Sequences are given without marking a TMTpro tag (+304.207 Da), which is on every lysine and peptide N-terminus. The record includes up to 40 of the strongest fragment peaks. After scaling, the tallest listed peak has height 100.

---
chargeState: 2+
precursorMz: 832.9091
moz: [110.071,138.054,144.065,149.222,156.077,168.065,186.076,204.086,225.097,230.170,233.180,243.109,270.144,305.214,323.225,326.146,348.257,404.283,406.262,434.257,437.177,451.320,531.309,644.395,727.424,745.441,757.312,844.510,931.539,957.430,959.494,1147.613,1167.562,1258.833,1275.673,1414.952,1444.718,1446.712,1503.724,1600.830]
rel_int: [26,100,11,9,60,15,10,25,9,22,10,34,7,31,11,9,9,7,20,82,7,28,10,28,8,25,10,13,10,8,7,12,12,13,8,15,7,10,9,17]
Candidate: EPITVSSEQM[Oxidation]SH
Probability: 99%
Lower-ranked matches: nothing close
Chemical formula: C63[13C]7H114N16[15N]2O26S | Calculated mass: 1663.8048 Da | Matched intensity: 55% | Cleavages seen: 10 of 11 | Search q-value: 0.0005 | Species: Mus musculus | Neutral mass: 1663.804 Da | Cleavage: one end was not made by the enzyme
What each peak is: imm(H) = 110.071 | y1 = 156.077 | y2-H2O = 225.097 | y2 = 243.109 | cleaved tag = 305.214 | y3-CH4SO = 326.146 | a1 = 406.262 | b1 = 434.257 | b2 = 531.309 | b3 = 644.395 | b4-H2O = 727.424 | b4 = 745.441 | y7-CH4SO = 757.312 | b5 = 844.510 | b6 = 931.539 | y9-CH4SO = 957.430 | b8 = 1147.613 | y11-CH4SO = 1167.562 | b9 = 1275.673

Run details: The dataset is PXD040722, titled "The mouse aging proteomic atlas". Species sampled: Mus musculus. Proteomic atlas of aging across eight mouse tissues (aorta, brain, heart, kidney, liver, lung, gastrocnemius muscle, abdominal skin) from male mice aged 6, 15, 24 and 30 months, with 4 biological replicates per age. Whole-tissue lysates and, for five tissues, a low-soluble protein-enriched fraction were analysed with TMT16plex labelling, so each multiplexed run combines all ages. Sample conditions: strain: C57BL/6J; genotype: wild type; mixed in run: ages 6, 15, 24 and 30 months. The proteins underwent trypsin digestion. MS instrument: Orbitrap Fusion Lumos.